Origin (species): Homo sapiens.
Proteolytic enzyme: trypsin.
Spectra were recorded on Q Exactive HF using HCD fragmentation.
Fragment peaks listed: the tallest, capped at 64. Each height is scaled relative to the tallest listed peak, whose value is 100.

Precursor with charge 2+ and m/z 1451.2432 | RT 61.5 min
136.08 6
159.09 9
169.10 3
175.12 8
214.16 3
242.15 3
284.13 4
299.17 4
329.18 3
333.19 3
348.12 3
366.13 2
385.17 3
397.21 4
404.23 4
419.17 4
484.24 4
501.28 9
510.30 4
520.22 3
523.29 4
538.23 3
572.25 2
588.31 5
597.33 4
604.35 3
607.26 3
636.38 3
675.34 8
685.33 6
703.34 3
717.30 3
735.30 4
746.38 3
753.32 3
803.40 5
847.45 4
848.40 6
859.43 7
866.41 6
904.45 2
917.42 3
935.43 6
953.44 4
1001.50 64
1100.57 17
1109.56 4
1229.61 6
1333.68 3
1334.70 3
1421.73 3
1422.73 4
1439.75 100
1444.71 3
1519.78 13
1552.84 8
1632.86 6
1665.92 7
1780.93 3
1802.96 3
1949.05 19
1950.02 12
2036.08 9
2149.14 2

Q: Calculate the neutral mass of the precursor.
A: M = (m/z − 1.00728) × 2 = 2900.472 Da.

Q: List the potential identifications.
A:
1. YSWTSQLSPADLIPLEVPTGASSPTQR (confidence 0.99)

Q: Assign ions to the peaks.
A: y1 175.12, y3 404.23, y4 501.28, y5 588.31, y6 675.34, y7 746.38, y8 803.40, y9 904.45, y10 1001.50, y11 1100.57, y12 1229.61, y14 1439.75, y15 1552.84, y16 1665.92, y17 1780.93, y19 1949.05, y20 2036.08, y21 2149.14, b4 538.23, b6 753.32, b7 866.41, b8 953.44, y14-H2O 1421.73, y14-NH3 1422.73, b3-H2O 419.17, b4-H2O 520.22, b5-H2O 607.26, b6-H2O 735.30, b7-H2O 848.40, b8-H2O 935.43, b13-H2O 1444.71, PA internal 169.10, QL-CO internal 214.16, QL internal 242.15, PAD internal 284.13, SQL internal 329.18, PADL internal 397.21, imm(Y) 136.08, imm(W) 159.09